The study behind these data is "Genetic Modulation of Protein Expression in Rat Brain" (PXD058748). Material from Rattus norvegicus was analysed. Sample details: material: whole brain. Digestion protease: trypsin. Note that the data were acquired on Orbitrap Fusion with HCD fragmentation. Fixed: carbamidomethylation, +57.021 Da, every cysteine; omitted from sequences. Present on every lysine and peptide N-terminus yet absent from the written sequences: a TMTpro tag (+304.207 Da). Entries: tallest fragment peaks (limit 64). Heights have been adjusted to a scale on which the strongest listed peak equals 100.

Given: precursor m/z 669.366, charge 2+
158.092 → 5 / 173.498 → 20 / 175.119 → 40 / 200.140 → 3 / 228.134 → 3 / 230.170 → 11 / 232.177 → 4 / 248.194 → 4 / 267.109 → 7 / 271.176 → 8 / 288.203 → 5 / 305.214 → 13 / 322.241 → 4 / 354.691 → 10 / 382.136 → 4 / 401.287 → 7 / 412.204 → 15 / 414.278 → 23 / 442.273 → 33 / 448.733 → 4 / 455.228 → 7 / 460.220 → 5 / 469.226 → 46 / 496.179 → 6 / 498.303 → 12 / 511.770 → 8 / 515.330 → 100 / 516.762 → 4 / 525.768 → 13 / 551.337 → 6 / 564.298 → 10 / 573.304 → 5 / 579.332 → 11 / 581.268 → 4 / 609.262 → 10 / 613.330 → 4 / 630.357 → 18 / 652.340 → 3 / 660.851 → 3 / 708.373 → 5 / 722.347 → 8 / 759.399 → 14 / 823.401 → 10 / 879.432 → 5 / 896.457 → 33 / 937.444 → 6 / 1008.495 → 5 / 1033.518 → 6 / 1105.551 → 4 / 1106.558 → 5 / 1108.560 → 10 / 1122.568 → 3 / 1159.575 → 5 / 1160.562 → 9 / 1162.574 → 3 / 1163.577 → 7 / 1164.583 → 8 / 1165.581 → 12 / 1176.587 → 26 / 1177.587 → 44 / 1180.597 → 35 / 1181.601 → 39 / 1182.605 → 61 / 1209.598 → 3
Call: HHEDNLLR
Assignment confidence: 0.99
Runners-up: none
Formula: C51[13C]7H93N17[15N]2O17 | Theoretical neutral mass: 1336.7172 Da | Share of listed intensity explained: 55% | Organism: Rattus norvegicus | Order not shown by the fragments: none
What each peak is:
158.09,y1-NH3+
175.12,y1+
200.14,internal NL-CO
228.13,internal NL
267.11,internal HE
271.18,y2-NH3+
288.20,y2+
305.21,tag ion
382.14,internal HED
401.29,y3+
412.20,b4++
414.28,a1+
442.27,b1+
448.73,y7++
460.22,b5-H2O++
469.23,b5++
496.18,internal HEDN
498.30,y4-NH3+
515.33,y4+
516.76,b6-H2O++
525.77,b6++
551.34,a2+
573.30,b7-H2O++
579.33,b2+
613.33,y5-NH3+
630.36,y5+
660.85,precursor-NH3++
708.37,b3+
759.40,y6+
823.40,b4+
879.43,y7-NH3+
896.46,y7+
937.44,b5+